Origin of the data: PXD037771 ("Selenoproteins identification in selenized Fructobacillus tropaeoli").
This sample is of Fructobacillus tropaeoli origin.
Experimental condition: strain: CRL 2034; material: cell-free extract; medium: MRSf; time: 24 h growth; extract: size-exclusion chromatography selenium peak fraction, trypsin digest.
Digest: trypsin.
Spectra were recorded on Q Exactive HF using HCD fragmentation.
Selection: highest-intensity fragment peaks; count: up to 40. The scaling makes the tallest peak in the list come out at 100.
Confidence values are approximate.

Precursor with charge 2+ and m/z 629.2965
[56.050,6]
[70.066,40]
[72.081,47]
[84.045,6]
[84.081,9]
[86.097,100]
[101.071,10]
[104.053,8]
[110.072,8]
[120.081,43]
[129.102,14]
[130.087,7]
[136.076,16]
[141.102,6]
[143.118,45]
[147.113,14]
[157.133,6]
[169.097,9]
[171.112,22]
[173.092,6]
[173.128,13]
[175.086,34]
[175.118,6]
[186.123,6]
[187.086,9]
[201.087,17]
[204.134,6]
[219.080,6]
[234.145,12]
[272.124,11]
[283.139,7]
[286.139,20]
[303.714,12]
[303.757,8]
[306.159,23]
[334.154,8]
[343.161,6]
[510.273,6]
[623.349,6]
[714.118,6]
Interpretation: GLDMALEYMSK (probable)
Modified residues: none | Error: +0.3 ppm | Bonds covered: 4 of 10 | Precursor neutral mass: 1256.578 Da | Order taken from the database: G1-L2, M4-M9
Peaks accounted for:
84.045,imm. E-H2O
84.081,imm. K-NH3
86.097,imm. L/I
104.053,imm. M
129.102,y1-H2O
130.087,y1-NH3
136.076,imm. Y
143.118,a2
147.113,y1
171.112,b2
234.145,y2
286.139,b3